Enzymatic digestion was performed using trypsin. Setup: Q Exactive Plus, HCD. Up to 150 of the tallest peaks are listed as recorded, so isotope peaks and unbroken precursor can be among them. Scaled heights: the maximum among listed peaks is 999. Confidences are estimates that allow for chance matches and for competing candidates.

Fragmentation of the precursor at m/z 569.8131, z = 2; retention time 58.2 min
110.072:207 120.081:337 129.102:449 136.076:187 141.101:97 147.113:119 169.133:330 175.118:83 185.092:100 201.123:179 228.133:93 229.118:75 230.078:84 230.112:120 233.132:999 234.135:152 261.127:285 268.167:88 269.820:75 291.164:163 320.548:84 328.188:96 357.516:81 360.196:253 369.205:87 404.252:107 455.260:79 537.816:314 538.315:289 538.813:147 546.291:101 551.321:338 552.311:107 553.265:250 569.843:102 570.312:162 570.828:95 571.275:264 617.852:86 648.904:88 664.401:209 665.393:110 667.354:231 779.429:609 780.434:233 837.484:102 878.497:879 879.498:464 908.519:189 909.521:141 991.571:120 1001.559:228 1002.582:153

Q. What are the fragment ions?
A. imm(F) = 120.081; y1-H2O = 129.102; y1 = 147.113; int(DI-CO) = 201.123; int(DI) = 229.118; a2 = 233.132; a2 isotope = 234.135; b2 = 261.127; y3 = 291.164; int(LVD) = 328.188; b3 = 360.196; y4 = 404.252; p-CH4SO++ = 537.816; p-CH4SO++ isotope = 538.315; p-CH4SO++ 2nd isotope = 538.813; y5 = 551.321; y6 = 664.401; y7 = 779.429; y7 isotope = 780.434; y8 = 878.497; y8 isotope = 879.498; y9 = 991.571

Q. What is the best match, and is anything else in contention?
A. M(ox)LVDIFLGSK
Confidence: high